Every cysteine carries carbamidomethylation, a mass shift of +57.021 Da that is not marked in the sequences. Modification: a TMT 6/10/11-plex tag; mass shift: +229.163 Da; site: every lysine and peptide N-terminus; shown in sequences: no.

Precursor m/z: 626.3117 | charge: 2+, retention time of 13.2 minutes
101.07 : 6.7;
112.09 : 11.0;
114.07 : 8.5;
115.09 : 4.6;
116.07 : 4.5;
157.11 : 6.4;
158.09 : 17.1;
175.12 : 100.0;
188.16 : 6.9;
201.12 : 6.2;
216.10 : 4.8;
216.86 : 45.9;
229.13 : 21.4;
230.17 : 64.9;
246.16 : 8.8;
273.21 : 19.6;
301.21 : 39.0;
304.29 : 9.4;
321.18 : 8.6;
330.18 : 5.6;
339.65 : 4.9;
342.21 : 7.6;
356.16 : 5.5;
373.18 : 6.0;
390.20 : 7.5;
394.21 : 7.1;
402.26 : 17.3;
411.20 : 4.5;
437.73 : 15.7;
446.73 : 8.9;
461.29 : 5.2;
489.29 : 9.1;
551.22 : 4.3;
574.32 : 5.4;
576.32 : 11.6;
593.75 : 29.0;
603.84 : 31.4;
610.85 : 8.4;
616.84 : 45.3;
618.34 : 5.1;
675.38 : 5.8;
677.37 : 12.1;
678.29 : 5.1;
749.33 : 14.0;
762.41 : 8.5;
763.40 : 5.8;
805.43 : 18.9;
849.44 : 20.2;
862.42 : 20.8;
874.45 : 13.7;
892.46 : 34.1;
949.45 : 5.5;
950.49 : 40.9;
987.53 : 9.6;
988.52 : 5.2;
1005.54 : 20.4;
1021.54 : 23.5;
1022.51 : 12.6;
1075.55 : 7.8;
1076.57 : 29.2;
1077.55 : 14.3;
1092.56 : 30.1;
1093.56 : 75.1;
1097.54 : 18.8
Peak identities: 101.07: immonium Q, 112.09: immonium R-NH3, 157.11: y1-H2O, 158.09: y1-NH3, 175.12: y1, 230.17: whole tag, 373.18: y3-NH3, 390.20: b1, 574.32: y5, 678.29: b3, 749.33: b4, 862.42: b5, 949.45: b6
Rank 1: CCQALSQR, probability 0.99
PTMs: only the fixed ones
Calculated mass: 1250.6063 Da
Matched intensity: 25%
Bonds covered: 6 of 7
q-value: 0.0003
From protein: Metaxin 2 (Mtx2, A0A8I5ZX94)
Precursor neutral mass: 1250.609 Da
Probable co-eluting peptide: ATSSTQSLAR (2+, m/z 625.85): 246.16: y2, 402.26: b2, 489.29: b3, 576.32: b4, 675.38: y6, 677.37: b5, 762.41: y7, 805.43: b6, 849.44: y8, 892.46: b7, 950.49: y9, 1005.54: b8

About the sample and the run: Source species: Rattus norvegicus. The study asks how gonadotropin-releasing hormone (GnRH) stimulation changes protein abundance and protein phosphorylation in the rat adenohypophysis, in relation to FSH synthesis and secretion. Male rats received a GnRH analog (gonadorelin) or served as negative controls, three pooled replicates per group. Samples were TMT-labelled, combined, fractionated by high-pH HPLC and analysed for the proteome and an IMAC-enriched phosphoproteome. Sample conditions: material: adenohypophysis; multiplexed conditions: negative control and GnRH (gonadorelin) treated. The digestion used trypsin. Peptides were fragmented with HCD and the spectra were recorded on Q Exactive HF.